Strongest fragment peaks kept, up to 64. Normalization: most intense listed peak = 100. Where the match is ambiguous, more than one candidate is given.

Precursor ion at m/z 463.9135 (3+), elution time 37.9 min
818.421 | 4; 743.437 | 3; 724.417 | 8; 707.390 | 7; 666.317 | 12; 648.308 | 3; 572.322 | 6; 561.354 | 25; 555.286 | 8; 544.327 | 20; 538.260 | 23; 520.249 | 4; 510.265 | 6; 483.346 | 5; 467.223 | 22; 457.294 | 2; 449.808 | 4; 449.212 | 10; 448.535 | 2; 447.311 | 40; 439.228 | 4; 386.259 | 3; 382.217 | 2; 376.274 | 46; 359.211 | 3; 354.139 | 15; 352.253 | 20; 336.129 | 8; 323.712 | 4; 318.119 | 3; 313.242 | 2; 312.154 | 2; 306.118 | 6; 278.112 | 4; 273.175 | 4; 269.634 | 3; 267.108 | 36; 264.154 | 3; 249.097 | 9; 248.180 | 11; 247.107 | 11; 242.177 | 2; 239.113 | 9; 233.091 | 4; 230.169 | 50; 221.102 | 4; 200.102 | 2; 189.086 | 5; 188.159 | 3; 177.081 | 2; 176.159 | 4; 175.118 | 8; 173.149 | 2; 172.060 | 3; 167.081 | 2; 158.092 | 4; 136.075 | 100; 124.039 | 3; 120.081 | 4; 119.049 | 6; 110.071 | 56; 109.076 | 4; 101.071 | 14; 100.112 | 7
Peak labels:
136.075	Y immonium
110.071	H immonium
230.169	tag ion
376.274	y1
447.311	y2
267.108	b2
561.354	y3
538.260	b5
467.223	b4
544.327	y3-NH3
354.139	b3
101.071	Q immonium
666.317	b6
449.212	b4-H2O
249.097	b2-H2O
239.113	a2
724.417	y4
336.129	b3-H2O
707.390	y4-NH3
510.265	a5
439.228	a4
520.249	b5-H2O
278.112	int. YN
648.308	b6-H2O
269.634	b5²⁺
200.102	int. AQ
Sequence: HESLAQYNAK(+229.16), 99%
Mass error: -4.6 ppm
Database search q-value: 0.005
Protein: Phosphatidylinositol 3-kinase regulatory subunit beta (Pik3r2, O08908)
Residues: 401-410

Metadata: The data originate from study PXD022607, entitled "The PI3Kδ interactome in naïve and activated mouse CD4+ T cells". The analysed material came from Mus musculus. Sample details: material: CD4+ T cell blasts; extract: streptavidin affinity purification; mixed: p110δ-AviTag vs control pull-down, unstimulated vs TCR-stimulated. Digest: trypsin. For these measurements the instrument was Q Exactive Plus and fragmentation was done by HCD.